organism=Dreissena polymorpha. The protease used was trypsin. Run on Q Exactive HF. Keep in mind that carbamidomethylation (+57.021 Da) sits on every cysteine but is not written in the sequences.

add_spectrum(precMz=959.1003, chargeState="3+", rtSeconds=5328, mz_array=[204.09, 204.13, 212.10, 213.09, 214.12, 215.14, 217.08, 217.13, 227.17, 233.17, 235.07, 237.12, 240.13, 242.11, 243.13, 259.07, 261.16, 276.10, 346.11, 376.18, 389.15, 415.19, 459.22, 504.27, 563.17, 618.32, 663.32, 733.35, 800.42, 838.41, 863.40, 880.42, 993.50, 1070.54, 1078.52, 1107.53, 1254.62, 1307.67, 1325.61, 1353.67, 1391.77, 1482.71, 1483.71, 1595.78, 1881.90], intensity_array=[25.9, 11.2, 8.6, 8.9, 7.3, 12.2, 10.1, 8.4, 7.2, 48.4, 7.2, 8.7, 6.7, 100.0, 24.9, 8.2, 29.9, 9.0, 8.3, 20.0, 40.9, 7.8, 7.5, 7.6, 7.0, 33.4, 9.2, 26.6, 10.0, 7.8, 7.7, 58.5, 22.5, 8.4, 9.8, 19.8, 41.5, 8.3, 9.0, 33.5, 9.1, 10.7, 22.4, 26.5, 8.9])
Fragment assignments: y_2 204.13; y_4 376.18; y_5 504.27; y_6 618.32; y_7 733.35; y_8 880.42; y_9 993.50; y_10 1107.53; y_11 1254.62; y_12 1353.67; y_13 1482.71; y_14 1595.78; y_19^2 1078.52; b_2 242.11; b_3 389.15; y_8-NH3 863.40; a_2 214.12; int(LE-CO) 215.14; int(SE) 217.08; int(IL) 227.17; int(LF-CO) 233.17; int(M[+15.9949]S) 235.07; int(LE) 243.13; int(LF) 261.16; int(QM[+15.9949]) 276.10
Ranked matches:
1. [+42.0106]-AQM[+15.9949]SEDQM[+15.9949]GDILEVFNLFDNKGDGK: very strong, 99%
Elemental formula: C121H187N31O46S2
Error: +3.6 ppm
Intensity explained: 76%
Backbone bonds with an ion: 15 of 24
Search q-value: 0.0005
Source protein: EF-hand domain-containing protein (DPMN_078217, A0A9D4BQB1)
Organism: Dreissena polymorpha
Measured neutral mass: 2874.279 Da